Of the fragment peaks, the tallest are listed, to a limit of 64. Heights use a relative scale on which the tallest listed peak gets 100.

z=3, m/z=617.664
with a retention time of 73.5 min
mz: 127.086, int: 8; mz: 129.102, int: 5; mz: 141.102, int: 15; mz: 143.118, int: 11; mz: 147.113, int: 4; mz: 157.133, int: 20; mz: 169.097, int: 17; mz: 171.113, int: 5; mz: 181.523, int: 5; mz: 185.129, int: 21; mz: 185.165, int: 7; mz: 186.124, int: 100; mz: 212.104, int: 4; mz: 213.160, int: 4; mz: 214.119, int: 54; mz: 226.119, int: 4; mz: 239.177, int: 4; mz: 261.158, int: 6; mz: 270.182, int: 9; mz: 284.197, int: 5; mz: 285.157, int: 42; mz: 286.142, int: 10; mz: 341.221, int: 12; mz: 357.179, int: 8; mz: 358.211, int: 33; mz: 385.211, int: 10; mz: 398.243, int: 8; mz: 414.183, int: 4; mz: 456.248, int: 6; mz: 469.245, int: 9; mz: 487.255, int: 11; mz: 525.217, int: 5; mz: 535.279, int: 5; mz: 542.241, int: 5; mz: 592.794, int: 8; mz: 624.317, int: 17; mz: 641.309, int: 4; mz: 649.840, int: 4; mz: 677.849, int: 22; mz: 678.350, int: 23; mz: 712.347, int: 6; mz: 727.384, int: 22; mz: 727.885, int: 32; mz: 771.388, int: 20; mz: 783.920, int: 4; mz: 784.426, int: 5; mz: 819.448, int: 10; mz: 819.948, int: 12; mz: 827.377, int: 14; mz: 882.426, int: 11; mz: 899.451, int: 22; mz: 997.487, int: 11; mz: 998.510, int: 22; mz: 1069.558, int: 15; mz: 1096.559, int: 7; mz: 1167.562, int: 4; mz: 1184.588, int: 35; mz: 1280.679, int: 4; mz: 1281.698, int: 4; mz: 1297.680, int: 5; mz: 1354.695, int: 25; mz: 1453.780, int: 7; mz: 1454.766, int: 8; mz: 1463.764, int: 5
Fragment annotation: {"147.113": "y1 +K", "261.158": "y2 +N", "358.211": "y3 +P", "487.255": "y4 +E", "624.317": "y5 +H", "771.388": "y6 +F", "899.451": "y7 +Q", "998.510": "y8 +V", "1069.558": "y9 +A", "535.279": "y9 2+", "1184.588": "y10 +D", "592.794": "y10 2+", "1297.680": "y11 +I", "1354.695": "y12 +G", "677.849": "y12 2+", "1453.780": "y13 +V", "727.384": "y13 2+", "783.920": "y14 2+ +I", "819.448": "y15 2+ +A", "214.119": "b2 +NV", "285.157": "b3 +A", "398.243": "b4 +I", "129.102": "y1-H2O", "469.245": "y4-H2O", "882.426": "y7-NH3", "1167.562": "y10-NH3", "186.124": "a2", "143.118": "internal VA-CO", "157.133": "internal AI-CO", "171.113": "internal VA", "185.129": "internal AI", "185.165": "internal IV-CO", "212.104": "internal PN", "213.160": "internal IV", "270.182": "internal IVG", "284.197": "internal VAI", "286.142": "internal GID", "341.221": "internal AIVG", "357.179": "internal GIDA", "385.211": "internal VGID", "414.183": "internal FHE", "542.241": "internal QFHE", "678.350": "y12 2+ isotope", "727.885": "y13 2+ isotope", "784.426": "y14 2+ isotope", "819.948": "y15 2+ isotope"}
Ranking:
- NVAIVGIDAVQFHEPNK (99%)
Modifications: none; Formula: C83H131N23O25; Calculated monoisotopic mass: 1849.9686 Da; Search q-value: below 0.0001; Source protein: poly(ADP-ribose) glycohydrolase (TGME49_280380, A0A125YTH0); Protein's organism: Toxoplasma gondii; Residues the ladder does not order: N1-V2

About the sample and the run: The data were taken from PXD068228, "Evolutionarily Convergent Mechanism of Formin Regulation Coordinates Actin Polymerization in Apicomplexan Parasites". The sample originates from Toxoplasma gondii ME49. The sample: strain: ME49; extract: in-gel tryptic digest. Digestion: trypsin. Spectrometer: Orbitrap Eclipse.